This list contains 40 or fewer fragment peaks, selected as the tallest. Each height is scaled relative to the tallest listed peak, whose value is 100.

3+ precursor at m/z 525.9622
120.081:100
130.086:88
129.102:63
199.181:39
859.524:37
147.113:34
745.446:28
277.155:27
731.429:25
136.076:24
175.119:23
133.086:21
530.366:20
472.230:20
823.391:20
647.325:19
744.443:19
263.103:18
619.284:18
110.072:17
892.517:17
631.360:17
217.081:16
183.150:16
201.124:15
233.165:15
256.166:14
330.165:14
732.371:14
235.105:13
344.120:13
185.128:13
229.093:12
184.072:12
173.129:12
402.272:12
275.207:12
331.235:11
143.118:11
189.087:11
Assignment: unidentified
Neutral mass: 1574.865 Da

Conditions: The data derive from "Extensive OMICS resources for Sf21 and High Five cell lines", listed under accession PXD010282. Species listed for the study: Spodoptera frugiperda and Trichoplusia ni. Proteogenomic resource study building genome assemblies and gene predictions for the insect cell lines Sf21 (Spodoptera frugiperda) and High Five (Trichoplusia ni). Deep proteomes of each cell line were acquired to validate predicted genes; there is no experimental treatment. Conditions of this sample: strain: Sf21; material: cells; extract: tryptic peptides, high pH reversed-phase prefractionated; method: MaxQuant Andromeda peak list, HCD FTMS. The digest was prepared with trypsin. Multiply charged fragments may be listed at their singly charged m/z, since the data were charge-deconvoluted.